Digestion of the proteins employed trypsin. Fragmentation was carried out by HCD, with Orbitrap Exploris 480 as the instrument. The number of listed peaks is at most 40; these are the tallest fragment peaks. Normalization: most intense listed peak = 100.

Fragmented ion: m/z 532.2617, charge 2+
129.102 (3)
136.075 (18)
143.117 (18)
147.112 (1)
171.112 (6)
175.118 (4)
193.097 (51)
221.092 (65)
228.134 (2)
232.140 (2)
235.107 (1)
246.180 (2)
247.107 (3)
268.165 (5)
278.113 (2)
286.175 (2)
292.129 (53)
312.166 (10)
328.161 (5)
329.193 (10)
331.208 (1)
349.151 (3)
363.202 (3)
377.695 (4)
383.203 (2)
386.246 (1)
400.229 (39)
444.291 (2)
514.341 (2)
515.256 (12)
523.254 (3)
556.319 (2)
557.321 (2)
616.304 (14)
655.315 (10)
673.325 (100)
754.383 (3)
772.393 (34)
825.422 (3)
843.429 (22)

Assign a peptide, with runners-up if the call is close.
GYAVGTDAPGR
How sure: 99%
Other possibilities: nothing close

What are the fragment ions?
136.075 = immonium Y | 143.117 = int. AV-CO | 171.112 = int. AV | 175.118 = y1+ | 193.097 = a2+ | 221.092 = b2+ | 228.134 = int. AVG | 232.140 = y2+ | 235.107 = int. YA | 292.129 = b3+ | 312.166 = y3-NH3+ | 328.161 = y7-H2O++ | 329.193 = y3+ | 377.695 = y8-H2O++ | 383.203 = y4-NH3+ | 400.229 = y4+ | 515.256 = y5+ | 523.254 = p-H2O++ | 616.304 = y6+ | 655.315 = y7-H2O+ | 673.325 = y7+ | 754.383 = y8-H2O+ | 772.393 = y8+ | 825.422 = y9-H2O+ | 843.429 = y9+

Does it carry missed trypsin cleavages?
There are none.

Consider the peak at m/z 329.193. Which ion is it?
m/z 329.193 is y3+: the last 3 residues (PGR), charge 1+.

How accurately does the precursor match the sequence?
Error -0.5 ppm vs. calculated m/z 532.2620.

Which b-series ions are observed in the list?
b2 and b3.